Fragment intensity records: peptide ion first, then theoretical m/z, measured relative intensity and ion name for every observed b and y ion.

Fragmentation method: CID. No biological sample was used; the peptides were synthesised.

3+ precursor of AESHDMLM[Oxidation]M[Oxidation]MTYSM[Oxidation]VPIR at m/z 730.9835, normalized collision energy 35
288.119: 114 b3
288.203: 114 y2
316.183: 50 y5(2+)
336.126: 34 b6(2+)
385.256: 701 y3
425.178: 78 b4
441.231: 70 y7(2+)
466.186: 46 b8(2+)
484.324: 357 y4
491.755: 108 y8(2+)
539.704: 172 b9(2+)
540.205: 370 b5
557.275: 174 y9(2+)
605.224: 276 b10(2+)
630.793: 97 y10(2+)
631.360: 368 y5
655.748: 460 b11(2+)
671.245: 106 b6
704.311: 999 y11(2+)
718.392: 607 y6
737.279: 72 b12(2+)
760.853: 67 y12(2+)
780.796: 107 b13(2+)
784.329: 65 b7
826.373: 59 y13(2+)
881.455: 517 y7
903.847: 307 b15(2+)
931.365: 228 b8
952.374: 63 b16(2+)
952.416: 63 y15(2+)
982.503: 263 y8
995.932: 144 y16(2+)
1008.916: 69 b17(2+)
1060.453: 29 y17(2+)
1078.400: 39 b9
1113.543: 99 y9
1209.441: 51 b10
1260.578: 59 y10
1310.488: 29 b11
1407.614: 8 y11

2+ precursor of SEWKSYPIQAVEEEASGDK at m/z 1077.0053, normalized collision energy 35
319.161: 5 y3
403.161: 24 b3
406.193: 6 y4
477.230: 27 y5
517.735: 13 y10(2+)
531.256: 14 b4
560.277: 9 b9(2+)
581.765: 8 y11(2+)
595.796: 4 b10(2+)
606.273: 38 y6
618.288: 49 b5
638.307: 3 y12(2+)
645.330: 9 b11(2+)
686.833: 23 y13(2+)
709.851: 9 b12(2+)
735.316: 84 y7
768.365: 9 y14(2+)
774.372: 16 b13(2+)
781.352: 155 b6
811.881: 6 y15(2+)
864.358: 87 y8
874.412: 29 b15(2+)
875.928: 97 y16(2+)
878.404: 10 b7
917.928: 11 b16(2+)
963.427: 94 y9
968.968: 310 y17(2+)
991.488: 78 b8
1003.953: 98 b18(2+)
1033.489: 58 y18(2+)
1034.464: 151 y10
1119.547: 15 b9
1162.522: 72 y11
1190.584: 19 b10
1275.606: 24 y12
1289.652: 49 b11
1372.659: 999 y13
1418.695: 27 b12
1535.722: 219 y14
1547.738: 30 b13
1622.754: 372 y15
1676.780: 31 b14
1747.817: 27 b15
1834.849: 8 b16
1891.871: 10 b17
1936.929: 6 y17

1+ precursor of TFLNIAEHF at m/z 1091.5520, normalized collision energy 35
303.145: 10 y2
362.207: 10 b3
432.188: 71 y3
476.250: 33 b4
503.225: 181 y4
589.334: 91 b5
616.309: 74 y5
660.372: 48 b6
730.352: 144 y6
789.414: 175 b7
843.436: 150 y7
926.473: 999 b8
990.504: 12 y8